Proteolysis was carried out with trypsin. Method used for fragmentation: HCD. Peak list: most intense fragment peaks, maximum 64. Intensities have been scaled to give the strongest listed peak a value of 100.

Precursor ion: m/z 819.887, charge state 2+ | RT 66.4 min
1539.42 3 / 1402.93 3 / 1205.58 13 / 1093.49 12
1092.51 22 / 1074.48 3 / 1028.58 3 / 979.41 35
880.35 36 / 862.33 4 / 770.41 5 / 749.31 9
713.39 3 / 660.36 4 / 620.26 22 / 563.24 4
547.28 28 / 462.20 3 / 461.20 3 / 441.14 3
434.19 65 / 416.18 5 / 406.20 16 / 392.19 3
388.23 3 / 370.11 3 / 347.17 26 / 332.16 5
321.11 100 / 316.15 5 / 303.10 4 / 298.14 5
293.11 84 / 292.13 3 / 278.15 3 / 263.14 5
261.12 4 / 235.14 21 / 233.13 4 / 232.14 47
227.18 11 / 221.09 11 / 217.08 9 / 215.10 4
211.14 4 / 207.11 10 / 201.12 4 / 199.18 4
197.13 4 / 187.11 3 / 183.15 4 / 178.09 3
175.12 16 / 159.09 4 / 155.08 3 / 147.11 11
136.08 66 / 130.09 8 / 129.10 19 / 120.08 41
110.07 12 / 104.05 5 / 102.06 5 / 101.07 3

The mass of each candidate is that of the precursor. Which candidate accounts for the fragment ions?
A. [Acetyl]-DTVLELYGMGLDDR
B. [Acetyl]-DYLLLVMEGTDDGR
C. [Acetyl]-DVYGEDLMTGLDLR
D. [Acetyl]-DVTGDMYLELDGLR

Chosen: B ([Acetyl]-DYLLLVMEGTDDGR). Ion matches (b and y): 1 for A, 15 for B, 1 for C and 1 for D.

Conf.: 0.99
Fragment annotation:
102.06 imm(E)
104.05 imm(M)
136.08 imm(Y)
175.12 y(1)
199.18 int LL-CO
217.08 int TD
227.18 int LL
232.14 y(2)
293.11 a(2)
303.10 b(2)-H2O
321.11 b(2)
347.17 y(3)
406.20 a(3)
416.18 b(3)-H2O
434.19 b(3)
462.20 y(4)
547.28 b(4)
563.24 y(5)
620.26 y(6)
660.36 b(5)
749.31 y(7)
862.33 y(8)-H2O
880.35 y(8)
979.41 y(9)
1074.48 y(10)-H2O
1092.51 y(10)
1205.58 y(11)